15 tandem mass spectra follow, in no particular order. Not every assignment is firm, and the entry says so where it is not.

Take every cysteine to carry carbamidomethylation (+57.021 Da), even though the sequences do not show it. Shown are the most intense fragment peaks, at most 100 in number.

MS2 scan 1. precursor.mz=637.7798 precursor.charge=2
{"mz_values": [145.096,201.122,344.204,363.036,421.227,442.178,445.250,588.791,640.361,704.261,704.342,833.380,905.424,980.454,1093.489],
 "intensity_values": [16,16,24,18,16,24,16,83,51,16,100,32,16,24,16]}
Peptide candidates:
1. T[Phospho]LFEPGEM[Oxidation]VR: 0.90
Mods: phosphorylation on T1 and oxidation on M8; Elemental formula: C52H84N13O20PS; Calculated mass: 1273.5414 Da; Mass error: +2.9 ppm; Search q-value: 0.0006; Protein match: Transcription termination/antitermination protein NusG (nusG, P0AFG1); Residues the ladder does not order: T1-L2, P5-E7, M8-R10
Peak assignments:
y3 421.227
b3 442.178
prec-H3PO4^2 588.791
y6 704.342
y7 833.380
y8 980.454

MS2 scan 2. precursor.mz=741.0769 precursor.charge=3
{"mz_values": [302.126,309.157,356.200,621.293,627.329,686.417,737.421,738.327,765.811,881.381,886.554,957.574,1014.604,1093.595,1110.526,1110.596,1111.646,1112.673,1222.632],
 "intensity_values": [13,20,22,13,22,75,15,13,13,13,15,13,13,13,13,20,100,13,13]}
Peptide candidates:
1. IDIGDLQNLQPGATVPVTLTR: 0.90
Mods: none; Elemental formula: C97H165N27O32; Calculated mass: 2220.2114 Da; Mass error: -1.1 ppm; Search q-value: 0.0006; Protein match: Aconitate hydratase A (acnA, P25516); Residues the ladder does not order: I1-L6, Q7-Q10, A13-V15, P16-R21
Peak assignments:
b6 627.329
y6 686.417
y9 957.574
y10 1014.604
b10 1110.596
y11 1111.646

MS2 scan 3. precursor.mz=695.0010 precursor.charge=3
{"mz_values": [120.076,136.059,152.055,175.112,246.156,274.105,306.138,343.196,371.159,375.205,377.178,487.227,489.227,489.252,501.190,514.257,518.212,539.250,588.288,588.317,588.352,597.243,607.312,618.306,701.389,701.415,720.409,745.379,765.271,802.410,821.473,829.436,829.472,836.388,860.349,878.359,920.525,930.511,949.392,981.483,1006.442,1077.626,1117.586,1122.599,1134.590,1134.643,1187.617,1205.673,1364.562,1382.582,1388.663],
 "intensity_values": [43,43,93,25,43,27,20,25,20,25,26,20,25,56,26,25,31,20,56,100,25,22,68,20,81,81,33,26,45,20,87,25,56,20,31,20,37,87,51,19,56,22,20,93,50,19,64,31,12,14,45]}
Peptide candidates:
1. NAQGM[Oxidation]CSLAGFTQIVNEAR: 0.99
Mods: oxidation on M5; Elemental formula: C85H139N27O30S2; Calculated mass: 2081.9623 Da; Mass error: +9.1 ppm; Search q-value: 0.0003; Protein match: Phytase AppA (appA, P07102); Residues the ladder does not order: N1-M5, C6-S7, G10-F11, A18-R19
Peak assignments:
y2 246.156
y3 375.205
y4 489.252
b5 518.212
y5 588.317
y6 701.389
b7 765.271
y7 829.472
b8-H2O 860.349
b8 878.359
y8 930.511
b9 949.392
y10-NH3 1117.586
y10 1134.590
y11-H2O 1187.617
b13-H2O 1364.562
b13 1382.582

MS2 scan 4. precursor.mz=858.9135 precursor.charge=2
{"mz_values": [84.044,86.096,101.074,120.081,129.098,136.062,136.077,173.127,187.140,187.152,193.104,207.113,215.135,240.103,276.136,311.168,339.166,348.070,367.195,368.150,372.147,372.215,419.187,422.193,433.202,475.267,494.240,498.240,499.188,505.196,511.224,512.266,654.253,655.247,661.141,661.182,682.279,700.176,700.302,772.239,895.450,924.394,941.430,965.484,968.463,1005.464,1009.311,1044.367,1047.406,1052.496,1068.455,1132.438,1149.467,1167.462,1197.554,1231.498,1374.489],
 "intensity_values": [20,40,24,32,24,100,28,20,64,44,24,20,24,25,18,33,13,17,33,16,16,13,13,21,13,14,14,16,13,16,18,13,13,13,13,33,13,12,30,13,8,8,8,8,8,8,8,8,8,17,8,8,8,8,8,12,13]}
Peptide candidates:
1. TIASFQQQLSDMGYK: 0.90
Mods: none; Elemental formula: C75H117N19O25S; Calculated mass: 1715.8189 Da; Mass error: -3.7 ppm; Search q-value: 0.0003; Protein match: Isocitrate lyase (aceA, P0A9G6); Residues the ladder does not order: T1-F5, Q8-L9, S10-D11, G13-K15
Peak assignments:
imm(Q-NH3) 84.044
imm(L/I) 86.096
imm(F) 120.081
imm(Y) 136.077
a2 187.140
y3 367.195
y4 498.240
y6-H2O 682.279
y6 700.302
y8 941.430
y10 1197.554

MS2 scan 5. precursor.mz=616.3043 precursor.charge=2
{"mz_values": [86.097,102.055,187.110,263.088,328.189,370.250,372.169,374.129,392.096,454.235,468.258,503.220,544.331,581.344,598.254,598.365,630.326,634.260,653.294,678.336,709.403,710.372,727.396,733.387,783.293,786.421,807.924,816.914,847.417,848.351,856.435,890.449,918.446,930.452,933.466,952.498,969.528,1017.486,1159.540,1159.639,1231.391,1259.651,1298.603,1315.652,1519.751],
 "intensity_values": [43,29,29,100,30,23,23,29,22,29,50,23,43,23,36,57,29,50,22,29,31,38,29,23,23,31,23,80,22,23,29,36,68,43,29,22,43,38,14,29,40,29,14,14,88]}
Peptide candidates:
1. SLGINIELEDE: 0.90
Mods: none; Elemental formula: C52H86N12O22; Calculated mass: 1230.5980 Da; Mass error: -3.2 ppm; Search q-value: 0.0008; Protein match: DNA-directed RNA polymerase subunit beta (rpoB, P0A8V4); Residues the ladder does not order: S1-I6, L8-E9, D10-E11
Peak assignments:
imm(L/I) 86.097
imm(E) 102.055
y2 263.088
b6 598.365
y5 634.260
b7-NH3 710.372
b7 727.396
b9-NH3 952.498
b9 969.528

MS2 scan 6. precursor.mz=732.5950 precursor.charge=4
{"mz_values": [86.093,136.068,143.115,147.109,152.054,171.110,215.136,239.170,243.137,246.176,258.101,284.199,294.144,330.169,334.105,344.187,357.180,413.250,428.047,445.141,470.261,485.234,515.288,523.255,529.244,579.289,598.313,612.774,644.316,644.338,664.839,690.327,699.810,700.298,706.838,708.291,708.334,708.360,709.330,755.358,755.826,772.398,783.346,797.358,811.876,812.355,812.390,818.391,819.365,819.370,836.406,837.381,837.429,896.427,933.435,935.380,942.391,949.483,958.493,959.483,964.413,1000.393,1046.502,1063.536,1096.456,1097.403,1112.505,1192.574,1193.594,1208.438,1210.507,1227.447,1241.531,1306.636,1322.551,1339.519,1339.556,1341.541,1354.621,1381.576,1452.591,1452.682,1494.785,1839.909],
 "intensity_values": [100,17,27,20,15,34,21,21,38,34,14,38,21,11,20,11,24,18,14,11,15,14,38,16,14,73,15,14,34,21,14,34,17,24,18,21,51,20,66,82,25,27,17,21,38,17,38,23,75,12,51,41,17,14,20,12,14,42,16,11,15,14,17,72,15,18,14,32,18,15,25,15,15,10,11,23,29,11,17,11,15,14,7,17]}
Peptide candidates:
1. AVIES[Phospho]ENSAERDQLLENLQEGM[Oxidation]EVK: 0.45
2. AVIESENS[Phospho]AERDQLLENLQEGM[Oxidation]EVK: 0.45
Same sequence; the site is what is uncertain.
Protein match: Small ribosomal subunit protein bS1 (rpsA, P0AG69)
Peak assignments, taking the likeliest candidate:
a2 143.115
b2 171.110
b3 284.199
int. DQL 357.180
b4 413.250
y5-CH4SO 515.288
y9-H2O^2 523.255
int. ERDQ 529.244
y5 579.289
y11-H2O^2 644.316
y6-CH4SO 644.338
y6-H2O 690.327
y6 708.334
y7-CH4SO 772.398
b14^2 811.876
b8-H3PO4 812.390
y7-H2O 818.391
y7-NH3 819.365
y7 836.406
y8 949.483
b18^2 1046.502
y9 1063.536
y10 1192.574
b12 1381.576

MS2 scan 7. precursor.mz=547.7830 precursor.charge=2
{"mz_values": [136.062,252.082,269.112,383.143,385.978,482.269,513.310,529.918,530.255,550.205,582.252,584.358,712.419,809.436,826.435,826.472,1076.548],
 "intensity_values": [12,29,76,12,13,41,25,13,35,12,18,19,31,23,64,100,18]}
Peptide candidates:
1. MHNQAPIQR: 0.99
Mods: none; Elemental formula: C45H75N17O13S; Calculated mass: 1093.5451 Da; Mass error: +5.8 ppm; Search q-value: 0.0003; Protein match: 4-hydroxy-3-methylbut-2-en-1-yl diphosphate synthase (flavodoxin) (ispG, P62622); Residues the ladder does not order: P6-R9
Peak assignments:
b2 269.112
b3 383.143
y8^2 482.269
y4 513.310
b5 582.252
y5 584.358
y6 712.419
y7-NH3 809.436
y7 826.472

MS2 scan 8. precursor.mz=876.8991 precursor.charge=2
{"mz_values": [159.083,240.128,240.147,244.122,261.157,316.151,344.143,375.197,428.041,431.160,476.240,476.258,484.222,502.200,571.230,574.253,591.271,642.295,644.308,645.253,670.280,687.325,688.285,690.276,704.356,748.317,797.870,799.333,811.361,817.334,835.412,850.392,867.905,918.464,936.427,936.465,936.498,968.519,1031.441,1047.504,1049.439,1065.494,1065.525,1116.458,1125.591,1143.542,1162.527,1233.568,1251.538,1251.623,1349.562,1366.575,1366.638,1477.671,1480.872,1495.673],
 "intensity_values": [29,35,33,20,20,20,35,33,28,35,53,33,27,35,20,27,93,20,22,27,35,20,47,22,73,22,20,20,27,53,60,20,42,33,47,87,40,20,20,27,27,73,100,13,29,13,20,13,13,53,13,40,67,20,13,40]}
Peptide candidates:
1. ASVEDWETMIDTNNK: 0.99
Mods: none; Elemental formula: C73H113N19O29S; Calculated mass: 1751.7672 Da; Mass error: +9.4 ppm; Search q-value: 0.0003; Protein match: NADP-dependent 3-hydroxy acid dehydrogenase YdfG (ydfG, P39831); Residues the ladder does not order: A1-S2, D5-W6, N14-K15
Peak assignments:
y2 261.157
int. SVE 316.151
int. VED 344.143
y3 375.197
y4 476.240
y5-NH3 574.253
y5 591.271
b6-H2O 670.280
y6-NH3 687.325
b6 688.285
y6 704.356
y12^2 748.317
y13^2 797.870
b7-H2O 799.333
b7 817.334
y7 835.412
y8 936.427
b9 1049.439
y9 1065.494
b10 1162.527
y10-H2O 1233.568
y11-NH3 1349.562
y11 1366.575

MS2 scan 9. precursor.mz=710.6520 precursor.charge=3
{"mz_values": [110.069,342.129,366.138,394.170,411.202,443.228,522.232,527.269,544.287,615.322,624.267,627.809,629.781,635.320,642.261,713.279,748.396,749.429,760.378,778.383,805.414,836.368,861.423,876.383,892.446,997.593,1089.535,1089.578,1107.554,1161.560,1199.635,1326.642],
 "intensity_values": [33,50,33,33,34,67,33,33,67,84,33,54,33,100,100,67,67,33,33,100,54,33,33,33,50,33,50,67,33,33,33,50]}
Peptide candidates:
1. AANHQIIGSSQM[Oxidation]YATAQS[Phospho]R: 0.98
Mods: oxidation on M12 and phosphorylation on S18; Elemental formula: C84H137N28O33PS; Calculated mass: 2128.9361 Da; Mass error: -0.9 ppm; Protein match: UPF0339 protein YegP (yegP, Q8X7I0); Residues the ladder does not order: A1-Q5, S10-Q11, T15-R19
Peak assignments:
imm(H) 110.069
y4-H3PO4 443.228
b5 522.232
y5-H3PO4 544.287
y6-H3PO4 615.322
b12^2 627.809
b6 635.320
y5 642.261
y6 713.279
b7 748.396
y7-H3PO4 778.383
b8 805.414
b9 892.446
b11-H2O 1089.535
b11 1107.554

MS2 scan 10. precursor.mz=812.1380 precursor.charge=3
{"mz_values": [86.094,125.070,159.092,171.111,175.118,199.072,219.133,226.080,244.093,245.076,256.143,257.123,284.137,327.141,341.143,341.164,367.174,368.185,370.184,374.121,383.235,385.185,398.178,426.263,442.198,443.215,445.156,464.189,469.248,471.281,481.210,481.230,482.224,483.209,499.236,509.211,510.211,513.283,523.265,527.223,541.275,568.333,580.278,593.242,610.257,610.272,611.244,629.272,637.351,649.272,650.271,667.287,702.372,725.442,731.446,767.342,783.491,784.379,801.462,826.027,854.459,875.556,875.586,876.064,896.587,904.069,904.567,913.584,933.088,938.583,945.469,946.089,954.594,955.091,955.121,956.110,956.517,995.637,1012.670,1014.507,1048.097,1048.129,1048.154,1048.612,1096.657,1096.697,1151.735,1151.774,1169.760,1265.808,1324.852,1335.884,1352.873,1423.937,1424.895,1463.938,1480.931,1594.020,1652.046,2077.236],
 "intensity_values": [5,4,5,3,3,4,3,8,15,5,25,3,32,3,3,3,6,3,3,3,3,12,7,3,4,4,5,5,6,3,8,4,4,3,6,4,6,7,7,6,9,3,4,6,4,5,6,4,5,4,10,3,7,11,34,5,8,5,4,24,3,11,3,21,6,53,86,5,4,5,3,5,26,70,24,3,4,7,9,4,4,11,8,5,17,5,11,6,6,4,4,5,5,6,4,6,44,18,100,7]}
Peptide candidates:
1. ENPWTGVGIGAAIGVVLGVLLSRR: 0.99
Mods: none; Elemental formula: C110H184N32O30; Calculated mass: 2433.3856 Da; Mass error: +2.7 ppm; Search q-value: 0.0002; Protein match: Uncharacterized protein YqjD (yqjD, P64583); Residues the ladder does not order: E1-N2, A12-V15, L17-R23
Peak assignments:
imm(L/I) 86.094
imm(W) 159.092
y1 175.118
b2-H2O 226.080
b2 244.093
b3 341.143
int. PWT-H2O 367.174
int. PWT 385.185
b4-H2O 509.211
b4 527.223
int. PWTGV 541.275
b5-H2O 610.257
b5-NH3 611.244
b6-H2O 667.287
b7-NH3 767.342
y7-NH3 783.491
y17^2 826.027
y18^2 875.556
y18^2 isotope 876.064
y19^2 904.069
y19^2 isotope 904.567
y8 913.584
y20-NH3^2 946.089
y20^2 954.594
y9-NH3 995.637
y9 1012.670
y11-NH3 1151.735
y13 1352.873
y14 1423.937
y15 1480.931
y16 1594.020
y21-NH3 2077.236

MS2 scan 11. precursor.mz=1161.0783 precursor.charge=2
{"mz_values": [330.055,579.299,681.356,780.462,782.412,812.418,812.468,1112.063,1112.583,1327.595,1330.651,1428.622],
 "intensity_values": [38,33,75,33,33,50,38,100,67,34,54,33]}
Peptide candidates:
1. GGPLADGIVITPS[Phospho]HNPPEDGGIK: 0.55
2. GGPLADGIVIT[Phospho]PSHNPPEDGGIK: 0.05
Same sequence; the site is what is uncertain.
Peak assignments, taking the likeliest candidate:
b8 681.356
y8 812.418
prec-H3PO4^2 1112.063
y13-H3PO4 1330.651
y13 1428.622

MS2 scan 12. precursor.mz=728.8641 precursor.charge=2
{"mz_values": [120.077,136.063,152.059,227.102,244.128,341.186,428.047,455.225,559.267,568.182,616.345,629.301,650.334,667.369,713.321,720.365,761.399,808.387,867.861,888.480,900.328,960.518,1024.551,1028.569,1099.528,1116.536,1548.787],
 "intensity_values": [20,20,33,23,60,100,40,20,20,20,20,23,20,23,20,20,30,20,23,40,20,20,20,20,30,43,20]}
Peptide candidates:
1. DGLM[Oxidation]LTLQNNPPQ: 0.90
Mods: oxidation on M4; Elemental formula: C61H101N17O22S; Calculated mass: 1455.7028 Da; Mass error: +7.5 ppm; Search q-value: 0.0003; Protein match: Protein HemY (hemY, P0ACB9); Residues the ladder does not order: D1-M4, L5-N9, P12-Q13
Peak assignments:
y2-NH3 227.102
y2 244.128
y3 341.186
y4 455.225
b6-H2O 629.301
y9 1024.551
b10-NH3 1099.528
b10 1116.536

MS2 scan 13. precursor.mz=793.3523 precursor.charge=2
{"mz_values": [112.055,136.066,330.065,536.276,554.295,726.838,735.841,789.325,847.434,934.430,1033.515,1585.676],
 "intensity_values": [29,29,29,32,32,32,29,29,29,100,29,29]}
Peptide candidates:
1. S[Phospho]IGNTVSPQDVM[Oxidation]NK: 0.55
Peak assignments:
b6-H3PO4 554.295
y8 934.430
y9 1033.515

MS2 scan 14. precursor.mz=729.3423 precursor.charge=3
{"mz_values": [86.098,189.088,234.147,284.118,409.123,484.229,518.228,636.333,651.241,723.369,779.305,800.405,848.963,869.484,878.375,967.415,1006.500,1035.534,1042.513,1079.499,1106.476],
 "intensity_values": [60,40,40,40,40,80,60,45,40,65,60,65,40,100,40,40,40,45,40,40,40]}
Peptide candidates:
1. INM[Oxidation]M[Oxidation]EQVLDIPS[Phospho]QEVISK: 0.80
2. INM[Oxidation]M[Oxidation]EQVLDIPSQEVIS[Phospho]K: 0.10
Same sequence; the site is what is uncertain.
Protein match: Protein QmcA (qmcA, P0AA55)
Peak assignments, taking the likeliest candidate:
imm(L/I) 86.098
y2 234.147
int. NM[Oxidation]M[Oxidation] 409.123
y8^2 484.229
b5 651.241
b6 779.305
y8-H3PO4 869.484
b7 878.375
b9 1106.476

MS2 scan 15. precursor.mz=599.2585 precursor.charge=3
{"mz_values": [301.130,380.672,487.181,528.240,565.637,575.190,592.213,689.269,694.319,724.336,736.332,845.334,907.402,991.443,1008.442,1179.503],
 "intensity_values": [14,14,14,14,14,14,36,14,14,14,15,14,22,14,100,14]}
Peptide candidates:
1. GM[Oxidation]GESNPVTGNTCDNVK: 0.90
Mods: oxidation on M2; Elemental formula: C69H114N22O30S2; Calculated mass: 1794.7513 Da; Mass error: +1.3 ppm; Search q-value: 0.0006; Protein match: Outer membrane protein A (ompA, P0A911); Residues the ladder does not order: G1-N6, G10-N11, T12-K17
Peak assignments:
b6-NH3 575.190
b6 592.213
b7 689.269
y13-H2O^2 694.319
b8-CH4SO 724.336
y6 736.332
y8 907.402
y9-NH3 991.443
y9 1008.442

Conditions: Sample from Escherichia coli. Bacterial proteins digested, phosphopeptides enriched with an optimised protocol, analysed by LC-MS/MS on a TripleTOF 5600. The proteins were cleaved with trypsin. MS used: TripleTOF 5600.